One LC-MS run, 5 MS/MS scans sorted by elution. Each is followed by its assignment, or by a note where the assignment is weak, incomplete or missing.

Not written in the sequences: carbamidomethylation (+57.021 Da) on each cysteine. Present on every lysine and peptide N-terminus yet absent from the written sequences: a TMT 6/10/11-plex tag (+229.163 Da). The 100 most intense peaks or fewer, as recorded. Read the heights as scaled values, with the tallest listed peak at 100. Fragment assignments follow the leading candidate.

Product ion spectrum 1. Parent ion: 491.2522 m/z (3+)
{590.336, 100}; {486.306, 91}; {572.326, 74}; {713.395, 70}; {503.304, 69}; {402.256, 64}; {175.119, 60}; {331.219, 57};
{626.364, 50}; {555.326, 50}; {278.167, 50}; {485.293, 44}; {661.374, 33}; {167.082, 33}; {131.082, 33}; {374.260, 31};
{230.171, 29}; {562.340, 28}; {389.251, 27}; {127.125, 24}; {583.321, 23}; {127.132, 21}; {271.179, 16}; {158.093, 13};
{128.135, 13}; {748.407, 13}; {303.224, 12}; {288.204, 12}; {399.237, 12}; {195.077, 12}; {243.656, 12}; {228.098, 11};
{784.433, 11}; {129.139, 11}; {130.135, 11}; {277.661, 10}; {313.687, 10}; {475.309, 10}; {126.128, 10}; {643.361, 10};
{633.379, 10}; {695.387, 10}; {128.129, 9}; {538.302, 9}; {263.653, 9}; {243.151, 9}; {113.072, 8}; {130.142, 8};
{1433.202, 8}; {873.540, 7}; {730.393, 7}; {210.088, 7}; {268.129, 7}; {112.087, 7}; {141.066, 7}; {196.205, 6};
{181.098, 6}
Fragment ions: y1 (175.119), y2 (288.204), y3 (389.251), y4 (486.306), y4++ (243.656), b1 (331.219), b2 (402.256), b3 (503.304), b4 (590.336), b5 (661.374), b6 (748.407), y1-NH3 (158.093), y2-NH3 (271.179), y5-H3PO4 (555.326), y5-H3PO4++ (278.167), y6-H3PO4 (626.364), y6-H3PO4++ (313.687), y7-H3PO4 (713.395), y8-H3PO4 (784.433), b3-H2O (485.293), b4-H2O (572.326), b5-H2O (643.361), b6-H2O (730.393), a1 (303.224), a2 (374.260), a3 (475.309), a4 (562.340), a5 (633.379), immonium R-NH3 (112.087), whole tag (230.171), reporter ion (126.128), reporter ion (127.125), reporter ion (127.132), reporter ion (128.129), reporter ion (128.135), reporter ion (129.139), reporter ion (130.135), reporter ion (130.142)
Putative peptide: TATSASAS(+79.97)PTLR (confidence 0.99)

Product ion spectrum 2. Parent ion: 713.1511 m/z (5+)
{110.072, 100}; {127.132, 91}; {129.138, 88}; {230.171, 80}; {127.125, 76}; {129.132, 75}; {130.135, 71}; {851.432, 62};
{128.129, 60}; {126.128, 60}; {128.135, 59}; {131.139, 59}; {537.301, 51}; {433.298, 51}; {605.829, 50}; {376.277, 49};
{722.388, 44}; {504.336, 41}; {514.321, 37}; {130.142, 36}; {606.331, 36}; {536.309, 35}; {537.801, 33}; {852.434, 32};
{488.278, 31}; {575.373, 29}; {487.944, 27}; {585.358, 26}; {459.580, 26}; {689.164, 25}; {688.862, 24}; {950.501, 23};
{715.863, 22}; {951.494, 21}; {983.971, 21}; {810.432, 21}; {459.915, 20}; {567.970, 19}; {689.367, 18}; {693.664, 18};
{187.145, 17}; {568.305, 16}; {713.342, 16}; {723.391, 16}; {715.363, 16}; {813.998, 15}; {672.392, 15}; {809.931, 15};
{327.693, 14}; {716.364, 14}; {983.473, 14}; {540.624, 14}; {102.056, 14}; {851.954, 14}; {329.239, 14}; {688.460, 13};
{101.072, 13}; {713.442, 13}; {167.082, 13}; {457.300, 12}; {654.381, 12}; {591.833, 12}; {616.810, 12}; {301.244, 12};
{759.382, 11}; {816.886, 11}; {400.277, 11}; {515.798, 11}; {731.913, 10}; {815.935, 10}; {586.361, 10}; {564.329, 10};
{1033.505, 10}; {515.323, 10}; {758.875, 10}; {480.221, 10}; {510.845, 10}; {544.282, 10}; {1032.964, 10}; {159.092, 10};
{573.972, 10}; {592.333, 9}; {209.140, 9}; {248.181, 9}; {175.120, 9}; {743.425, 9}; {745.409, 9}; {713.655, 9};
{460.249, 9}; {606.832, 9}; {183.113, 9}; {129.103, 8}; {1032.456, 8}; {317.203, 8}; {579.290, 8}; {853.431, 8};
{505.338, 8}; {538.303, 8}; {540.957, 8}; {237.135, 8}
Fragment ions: y1 (376.277), y2 (536.309), y3 (722.388), y4 (851.432), y5 (950.501), y6++ (544.282), y10++ (715.363), y11++ (758.875), b1 (329.239), b2 (400.277), b3 (457.300), b4 (514.321), b5 (585.358), b6 (672.392), b7 (743.425), b10++ (537.301), b11++ (605.829), y7-NH3++ (579.290), b6-H2O (654.381), b13-H3PO4++ (688.862), b14-H3PO4++ (745.409), b15-H3PO4++ (809.931), a1 (301.244), internal HV-CO (209.140), internal HV (237.135), internal PTGSH (480.221), immonium E (102.056), immonium H (110.072), immonium W (159.092), whole tag (230.171), reporter ion (126.128), reporter ion (127.125), reporter ion (127.132), reporter ion (128.129), reporter ion (128.135), reporter ion (129.132), reporter ion (129.138), reporter ion (130.135), reporter ion (130.142), reporter ion (131.139), b4 isotope (515.323), b10++ isotope (537.801), b10++ 2nd isotope (538.303), b5 isotope (586.361), b11++ isotope (606.331), b11++ 2nd isotope (606.832), b13-H3PO4++ isotope (689.367), y10++ isotope (715.863), y10++ 2nd isotope (716.364), y3 isotope (723.391), y11++ isotope (759.382), b15-H3PO4++ isotope (810.432), y4 isotope (852.434), y4 2nd isotope (853.431)
Putative peptide: VAGGASASSRHPS(+79.97)IETLDSPTGSHVEWCK (confidence 0.90)

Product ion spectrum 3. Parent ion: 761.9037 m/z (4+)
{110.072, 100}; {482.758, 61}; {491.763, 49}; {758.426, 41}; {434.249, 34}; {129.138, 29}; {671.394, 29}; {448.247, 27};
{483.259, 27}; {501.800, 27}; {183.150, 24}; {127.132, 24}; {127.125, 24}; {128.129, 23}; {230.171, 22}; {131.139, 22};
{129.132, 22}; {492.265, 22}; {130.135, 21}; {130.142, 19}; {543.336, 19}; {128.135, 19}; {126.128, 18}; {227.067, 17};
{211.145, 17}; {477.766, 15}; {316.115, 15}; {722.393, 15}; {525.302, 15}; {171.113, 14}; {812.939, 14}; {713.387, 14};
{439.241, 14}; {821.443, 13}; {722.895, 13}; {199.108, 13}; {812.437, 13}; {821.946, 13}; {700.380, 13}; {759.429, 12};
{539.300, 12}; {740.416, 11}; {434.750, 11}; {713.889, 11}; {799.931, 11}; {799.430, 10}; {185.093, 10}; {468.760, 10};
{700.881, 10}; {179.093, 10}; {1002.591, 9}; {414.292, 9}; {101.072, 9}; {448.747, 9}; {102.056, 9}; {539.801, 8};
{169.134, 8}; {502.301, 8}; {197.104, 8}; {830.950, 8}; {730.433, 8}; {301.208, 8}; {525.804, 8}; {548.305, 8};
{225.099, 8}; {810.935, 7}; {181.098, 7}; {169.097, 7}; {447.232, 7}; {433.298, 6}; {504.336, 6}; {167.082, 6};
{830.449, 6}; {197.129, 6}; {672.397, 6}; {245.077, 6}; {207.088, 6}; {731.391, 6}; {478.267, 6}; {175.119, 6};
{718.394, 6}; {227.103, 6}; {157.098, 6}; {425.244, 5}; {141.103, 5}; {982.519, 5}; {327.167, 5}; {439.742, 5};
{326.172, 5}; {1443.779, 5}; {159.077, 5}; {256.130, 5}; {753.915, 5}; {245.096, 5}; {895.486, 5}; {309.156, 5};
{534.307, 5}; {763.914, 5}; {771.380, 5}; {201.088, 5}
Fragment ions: y1 (175.119), y4 (447.232), y7 (1002.591), y7++ (501.800), y12++ (771.380), b1 (301.208), b2 (414.292), b3 (543.336), b4 (671.394), b5 (758.426), b6 (895.486), b6++ (448.247), b7 (982.519), b7++ (491.763), b8++ (548.305), y12-H3PO4 (1443.779), y12-H3PO4++ (722.393), y14-H3PO4++ (821.443), b5-H2O (740.416), b6-H2O++ (439.241), b7-H2O++ (482.758), b8-H2O++ (539.300), a5 (730.433), internal PS-CO (157.098), internal PS-H2O (167.082), internal PT-CO (171.113), internal PT-H2O (181.098), internal LP-CO (183.150), internal PS (185.093), internal SH-CO (197.104), internal PT (199.108), internal SH-H2O (207.088), internal LP (211.145), internal SH (225.099), immonium Q (101.072), immonium E (102.056), immonium H (110.072), whole tag (230.171), reporter ion (126.128), reporter ion (127.125), reporter ion (127.132), reporter ion (128.129), reporter ion (128.135), reporter ion (129.132), reporter ion (129.138), reporter ion (130.135), reporter ion (130.142), reporter ion (131.139), b6-H2O++ isotope (439.742), b6++ isotope (448.747), b7-H2O++ isotope (483.259), b7++ isotope (492.265), y7++ isotope (502.301), b8-H2O++ isotope (539.801), b4 isotope (672.397), y12-H3PO4++ isotope (722.895), b5 isotope (759.429), y14-H3PO4++ isotope (821.946)
Putative peptide: ALEQSHSLPLPTPSSTS(+79.97)PTKGNTR (confidence 0.60); ALEQSHSLPLPTPSS(+79.97)TSPTKGNTR (confidence 0.15); ALEQSHSLPLPTPS(+79.97)STSPTKGNTR (confidence 0.10); ALEQSHSLPLPTPSST(+79.97)SPTKGNTR (confidence 0.10)
These differ only in where the modification sits.

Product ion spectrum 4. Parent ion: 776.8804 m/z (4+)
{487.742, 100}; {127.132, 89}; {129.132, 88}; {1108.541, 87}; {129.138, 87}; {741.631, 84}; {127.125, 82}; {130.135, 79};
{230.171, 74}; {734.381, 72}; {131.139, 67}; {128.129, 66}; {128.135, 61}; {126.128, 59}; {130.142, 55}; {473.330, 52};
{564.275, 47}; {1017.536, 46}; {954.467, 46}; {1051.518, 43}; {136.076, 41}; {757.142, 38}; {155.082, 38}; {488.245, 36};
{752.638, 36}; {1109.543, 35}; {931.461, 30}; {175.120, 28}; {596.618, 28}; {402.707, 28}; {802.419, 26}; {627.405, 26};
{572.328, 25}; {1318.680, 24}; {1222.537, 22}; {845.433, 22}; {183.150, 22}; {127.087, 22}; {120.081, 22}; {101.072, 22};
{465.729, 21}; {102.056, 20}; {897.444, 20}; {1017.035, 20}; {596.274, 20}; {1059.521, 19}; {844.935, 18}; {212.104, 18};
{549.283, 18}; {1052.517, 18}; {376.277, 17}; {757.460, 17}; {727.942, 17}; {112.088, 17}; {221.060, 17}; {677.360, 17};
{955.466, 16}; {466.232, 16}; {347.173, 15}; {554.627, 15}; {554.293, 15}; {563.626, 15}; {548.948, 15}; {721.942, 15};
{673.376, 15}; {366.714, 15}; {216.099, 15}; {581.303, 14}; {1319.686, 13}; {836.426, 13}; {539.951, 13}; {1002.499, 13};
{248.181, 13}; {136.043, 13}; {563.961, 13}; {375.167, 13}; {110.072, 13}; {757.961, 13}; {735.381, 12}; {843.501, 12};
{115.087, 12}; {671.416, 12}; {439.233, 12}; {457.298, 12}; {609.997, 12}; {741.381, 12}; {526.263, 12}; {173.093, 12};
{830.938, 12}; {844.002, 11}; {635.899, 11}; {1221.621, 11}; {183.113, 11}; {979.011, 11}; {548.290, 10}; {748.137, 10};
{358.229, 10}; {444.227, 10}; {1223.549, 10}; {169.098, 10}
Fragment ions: y1 (175.120), y5 (564.275), y6 (677.360), y7 (734.381), y8 (897.444), y9 (954.467), y10 (1051.518), y10++ (526.263), y11 (1108.541), y12 (1221.621), y13 (1318.680), y19++ (1017.035), b5++ (402.707), b6-H3PO4++ (444.227), b7-H3PO4++ (487.742), b13-H3PO4++ (844.935), internal GPG (212.104), internal GPGY (375.167), immonium Q (101.072), immonium E (102.056), immonium R-NH3 (112.088), immonium F (120.081), immonium Y (136.076), whole tag (230.171), reporter ion (126.128), reporter ion (127.125), reporter ion (127.132), reporter ion (128.129), reporter ion (128.135), reporter ion (129.132), reporter ion (129.138), reporter ion (130.135), reporter ion (130.142), reporter ion (131.139), b7-H3PO4++ isotope (488.245), y7 isotope (735.381), b13-H3PO4++ isotope (845.433), y9 isotope (955.466), y19++ isotope (1017.536), y10 isotope (1052.517), y11 isotope (1109.543), y13 isotope (1319.686)
Putative peptide: ESSRDT(+79.97)SPVRSFQPLGPGYGISQSSR (confidence 0.65); ESSRDTS(+79.97)PVRSFQPLGPGYGISQSSR (confidence 0.25); ES(+79.97)SRDTSPVRSFQPLGPGYGISQSSR (confidence 0.05)
These differ only in where the modification sits.

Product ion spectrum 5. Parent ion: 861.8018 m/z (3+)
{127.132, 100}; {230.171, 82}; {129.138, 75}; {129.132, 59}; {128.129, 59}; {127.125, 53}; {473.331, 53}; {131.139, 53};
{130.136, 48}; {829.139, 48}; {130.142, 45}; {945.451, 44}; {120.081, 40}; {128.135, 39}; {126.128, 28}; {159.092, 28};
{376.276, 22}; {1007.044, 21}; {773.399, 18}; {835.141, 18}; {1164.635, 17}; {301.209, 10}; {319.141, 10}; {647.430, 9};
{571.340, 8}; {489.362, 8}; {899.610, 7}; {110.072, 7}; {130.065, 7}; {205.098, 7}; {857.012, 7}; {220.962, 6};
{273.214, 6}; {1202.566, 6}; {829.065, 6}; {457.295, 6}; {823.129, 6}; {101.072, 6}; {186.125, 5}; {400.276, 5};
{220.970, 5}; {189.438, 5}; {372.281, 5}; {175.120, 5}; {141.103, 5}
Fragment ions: y1 (376.276), y2 (473.331), b1 (301.209), b2 (400.276), b3 (457.295), b4 (571.340), b6 (773.399), b8 (945.451), b10 (1202.566), y4-H3PO4 (899.610), y12-H3PO4++ (857.012), a1 (273.214), a2 (372.281), p-H3PO4+++ (829.139), immonium W (159.092), whole tag (230.171), reporter ion (126.128), reporter ion (127.125), reporter ion (127.132), reporter ion (128.129), reporter ion (128.135), reporter ion (129.132), reporter ion (129.138), reporter ion (130.136), reporter ion (130.142), reporter ion (131.139)
Putative peptide: AVGNSDGDWAVATLKS(+79.97)PK (confidence 0.98)

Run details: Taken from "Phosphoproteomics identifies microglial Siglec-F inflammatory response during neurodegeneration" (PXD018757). Organism: Mus musculus. Phosphoproteomics of mouse models of neurodegeneration (CK-p25, 5XFAD, Tau P301S) in hippocampus and cortex, compared with wild-type or control mice. TMT-multiplexed peptides were enriched for phosphotyrosine, MAPK/CDK substrate motifs or global phosphopeptides. Conditions of this sample: method: TMT labelled, phosphopeptide enrichment, LC-MS/MS. Enzyme used for proteolysis: trypsin. Which fragmentation method? HCD.